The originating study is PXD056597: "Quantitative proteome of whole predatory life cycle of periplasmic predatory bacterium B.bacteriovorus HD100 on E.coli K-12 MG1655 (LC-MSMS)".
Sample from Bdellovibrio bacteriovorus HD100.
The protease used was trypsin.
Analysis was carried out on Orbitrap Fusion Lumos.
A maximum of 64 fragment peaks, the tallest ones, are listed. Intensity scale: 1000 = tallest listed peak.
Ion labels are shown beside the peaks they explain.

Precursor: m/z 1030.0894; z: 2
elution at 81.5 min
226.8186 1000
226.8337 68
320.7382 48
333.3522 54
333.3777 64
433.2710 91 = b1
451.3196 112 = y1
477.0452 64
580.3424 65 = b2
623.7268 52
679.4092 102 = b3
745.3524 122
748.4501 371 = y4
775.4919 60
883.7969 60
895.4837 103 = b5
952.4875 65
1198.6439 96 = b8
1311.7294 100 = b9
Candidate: (+304.21)-QFVTDGFVLPEAK(+304.21)
Reliability: 99%
Modifications: a TMTpro tag on the N-terminus and a TMTpro tag on K13; Formula: C84[13C]14H153N17[15N]4O26; Monoisotopic mass: 2058.1647 Da; Share of listed intensity explained: 39%; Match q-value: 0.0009; Precursor neutral mass: 2058.164 Da; Stretches of unproven order: T4-D5, G6-V8, P10-A12